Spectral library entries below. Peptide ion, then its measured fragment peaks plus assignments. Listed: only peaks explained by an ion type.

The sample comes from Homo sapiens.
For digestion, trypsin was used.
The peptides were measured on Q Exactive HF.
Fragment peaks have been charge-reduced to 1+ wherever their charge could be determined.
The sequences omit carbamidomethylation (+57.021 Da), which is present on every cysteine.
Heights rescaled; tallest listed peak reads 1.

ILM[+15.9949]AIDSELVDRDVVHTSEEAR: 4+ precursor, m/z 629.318
1956.927: 1.00 = y17, 2141.049: 0.71 = y19, 2070.012: 0.57 = y18, 199.181: 0.45 = a2,
1841.900: 0.42 = y16, 2224.085: 0.39 = y20-CH4SO, 2288.083: 0.33 = y20, 829.380: 0.26 = y7,
692.321: 0.22 = y6, 1625.826: 0.18 = y14, 227.175: 0.18 = b2, 1938.915: 0.17 = y17-H2O,
2123.035: 0.14 = b19-NH3, 110.072: 0.13 = immonium H, 1298.646: 0.13 = y11, 591.274: 0.13 = y5,
246.156: 0.12 = y2, 2401.165: 0.12 = y21, 332.164: 0.12 = internal-LM[+15.9949]A, 191.085: 0.12 = internal-M[+15.9949]A-CO,
2337.170: 0.11 = y21-CH4SO, 219.080: 0.10 = internal-M[+15.9949]A, 1754.867: 0.09 = y15, 374.211: 0.08 = b3,
2052.000: 0.08 = y18-H2O, 1027.519: 0.06 = y9, 811.369: 0.06 = y7-H2O, 175.119: 0.06 = y1
Reliability: 99%

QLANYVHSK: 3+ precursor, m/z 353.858
136.076: 1.00 = immonium Y, 371.204: 0.74 = y3, 633.336: 0.61 = y5, 409.220: 0.52 = b4-H2O,
110.072: 0.47 = immonium H, 129.102: 0.38 = y1-H2O, 470.273: 0.35 = y4, 572.283: 0.35 = b5-H2O,
225.098: 0.34 = internal-HS, 234.145: 0.33 = y2, 747.378: 0.31 = y6, 186.088: 0.26 = internal-AN,
147.113: 0.21 = y1, 224.140: 0.16 = b2-H2O, 214.155: 0.12 = a2, 409.711: 0.12 = y7(2+),
237.135: 0.12 = internal-VH, 130.087: 0.12 = y1-NH3, 801.389: 0.12 = y7-NH3, 101.071: 0.11 = a1,
295.177: 0.10 = b3-H2O, 400.198: 0.10 = internal-YVH, 225.123: 0.10 = b2-NH3, 186.106: 0.10 = y3(2+)
Reliability: 99%

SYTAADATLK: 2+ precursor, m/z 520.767
223.108: 1.00 = a2, 790.431: 0.64 = y8, 689.384: 0.31 = y7, 618.346: 0.28 = y6,
251.103: 0.23 = b2, 136.076: 0.18 = immonium Y, 772.420: 0.11 = y8-H2O, 432.282: 0.10 = y4,
147.113: 0.09 = y1, 129.102: 0.08 = y1-H2O, 547.309: 0.08 = y5, 334.140: 0.07 = b3-H2O,
361.245: 0.06 = y3, 145.097: 0.06 = internal-TA-CO, 935.484: 0.06 = y9-H2O, 173.092: 0.06 = internal-TA,
260.197: 0.05 = y2, 352.150: 0.04 = b3, 155.082: 0.03 = internal-TA-H2O, 130.087: 0.03 = y1-NH3,
359.156: 0.03 = internal-TAAD
Reliability: 99%

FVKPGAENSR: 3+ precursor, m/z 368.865
120.081: 1.00 = immonium F, 730.347: 0.98 = y7, 858.442: 0.26 = y8, 219.149: 0.17 = a2,
633.295: 0.13 = y6, 376.194: 0.12 = y3, 175.119: 0.09 = y1, 262.151: 0.09 = y2,
505.237: 0.07 = y4, 841.413: 0.07 = y8-NH3, 102.055: 0.04 = immonium E, 420.720: 0.04 = y8-H2O(2+),
228.170: 0.04 = internal-VK, 155.081: 0.04 = internal-PG, 712.337: 0.04 = y7-H2O, 576.274: 0.04 = y5,
356.672: 0.02 = y7-H2O(2+), 226.155: 0.02 = internal-KP
Reliability: 99%